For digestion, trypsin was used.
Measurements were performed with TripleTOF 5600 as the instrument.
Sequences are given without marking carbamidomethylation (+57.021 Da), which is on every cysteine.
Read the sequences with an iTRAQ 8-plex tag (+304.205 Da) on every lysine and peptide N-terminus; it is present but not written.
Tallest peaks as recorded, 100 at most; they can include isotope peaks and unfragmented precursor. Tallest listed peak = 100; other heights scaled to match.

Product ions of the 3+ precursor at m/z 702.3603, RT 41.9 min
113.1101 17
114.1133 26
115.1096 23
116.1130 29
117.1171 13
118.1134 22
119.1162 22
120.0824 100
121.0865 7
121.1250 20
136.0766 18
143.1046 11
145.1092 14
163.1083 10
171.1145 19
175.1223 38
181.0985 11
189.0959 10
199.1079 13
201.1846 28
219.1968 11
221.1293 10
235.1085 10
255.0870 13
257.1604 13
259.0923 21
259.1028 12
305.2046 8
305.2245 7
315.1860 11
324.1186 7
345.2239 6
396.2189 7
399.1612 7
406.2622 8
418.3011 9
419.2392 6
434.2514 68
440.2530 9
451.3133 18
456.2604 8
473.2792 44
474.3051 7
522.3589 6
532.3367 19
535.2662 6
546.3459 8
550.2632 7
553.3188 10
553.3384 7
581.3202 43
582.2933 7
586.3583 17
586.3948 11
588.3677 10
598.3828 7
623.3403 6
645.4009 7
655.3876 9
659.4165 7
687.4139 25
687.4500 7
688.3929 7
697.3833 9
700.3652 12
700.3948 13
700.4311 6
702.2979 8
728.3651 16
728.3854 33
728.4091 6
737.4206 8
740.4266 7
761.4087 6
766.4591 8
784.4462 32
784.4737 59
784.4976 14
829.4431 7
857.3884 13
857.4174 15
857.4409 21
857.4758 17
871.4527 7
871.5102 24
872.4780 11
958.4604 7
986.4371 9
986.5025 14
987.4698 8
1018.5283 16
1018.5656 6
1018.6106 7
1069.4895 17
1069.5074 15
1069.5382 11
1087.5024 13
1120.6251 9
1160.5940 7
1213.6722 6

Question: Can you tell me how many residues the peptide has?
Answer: Length: 16 residues.

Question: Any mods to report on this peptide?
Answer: No modification to report.

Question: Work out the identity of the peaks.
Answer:
175.1223	y1 +R
345.2239	y3 +AV
473.2792	y5 +GA
586.3583	y6 +I
687.4139	y7 +T
784.4737	y8 +P
871.5102	y9 +S
1018.5656	y10 +F
434.2514	b1 +E
581.3202	b2 +F
728.3854	b3 +F
857.4409	b4 +E
1087.5024	b6 +ET
257.1604	y2-NH3
456.2604	y5-NH3
766.4591	y8-H2O
1069.5074	b6-H2O
406.2622	a1
553.3384	a2
700.3948	a3
829.4431	a4
113.1101	tag reporter
114.1133	tag reporter
115.1096	tag reporter
116.1130	tag reporter
117.1171	tag reporter
118.1134	tag reporter
119.1162	tag reporter

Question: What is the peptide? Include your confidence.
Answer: EFFEETFSPTIGAAVR (prob. 99%)

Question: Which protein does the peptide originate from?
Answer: K Homology domain-containing protein (Ahy_B10g105540, A0A444X8C6), residues 335 to 350; it is shared, with other genes numbering 1.

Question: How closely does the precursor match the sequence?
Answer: The theoretical m/z is 702.3667, which gives an error of -9.2 ppm.

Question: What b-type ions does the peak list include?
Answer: b1, b2, b3, b4 and b6.